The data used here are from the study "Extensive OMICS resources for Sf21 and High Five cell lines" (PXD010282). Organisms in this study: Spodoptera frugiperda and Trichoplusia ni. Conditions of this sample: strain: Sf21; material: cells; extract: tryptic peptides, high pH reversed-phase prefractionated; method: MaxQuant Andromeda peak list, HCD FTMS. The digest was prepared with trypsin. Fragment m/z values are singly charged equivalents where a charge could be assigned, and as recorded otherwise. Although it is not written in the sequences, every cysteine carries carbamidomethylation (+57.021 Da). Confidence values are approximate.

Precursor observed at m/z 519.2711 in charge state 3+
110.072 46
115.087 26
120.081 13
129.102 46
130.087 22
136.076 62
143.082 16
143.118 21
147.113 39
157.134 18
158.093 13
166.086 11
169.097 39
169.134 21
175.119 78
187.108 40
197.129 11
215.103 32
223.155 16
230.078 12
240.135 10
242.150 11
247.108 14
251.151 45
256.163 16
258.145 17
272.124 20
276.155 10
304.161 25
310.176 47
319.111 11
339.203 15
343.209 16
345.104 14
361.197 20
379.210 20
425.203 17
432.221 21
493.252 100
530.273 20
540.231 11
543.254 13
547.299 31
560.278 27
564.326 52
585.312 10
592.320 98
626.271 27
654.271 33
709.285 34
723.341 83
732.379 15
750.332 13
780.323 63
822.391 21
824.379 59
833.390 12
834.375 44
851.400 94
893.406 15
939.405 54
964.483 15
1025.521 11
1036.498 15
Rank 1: HLQNVIQYQQER (99%)
Modified residues: none; Monoisotopic mass: 1554.7903 Da; Precursor mass error: +0.8 ppm; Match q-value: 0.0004; Precursor neutral mass: 1554.791 Da; Order taken from the database: H1-L2
Fragment matches: y1 = 175.119, y2 = 304.161, y3 = 432.221, y4 = 560.278, y5 = 723.341, y6 = 851.400, y7 = 964.483, b2 = 251.151, b3 = 379.210, b4 = 493.252, b5 = 592.320, y1-NH3 = 158.093, y4-NH3 = 543.254, y6-H2O = 833.390, y6-NH3 = 834.375, b3-H2O = 361.197, a2 = 223.155, a5 = 564.326, int. LQ = 242.150, imm H = 110.072, imm Y = 136.076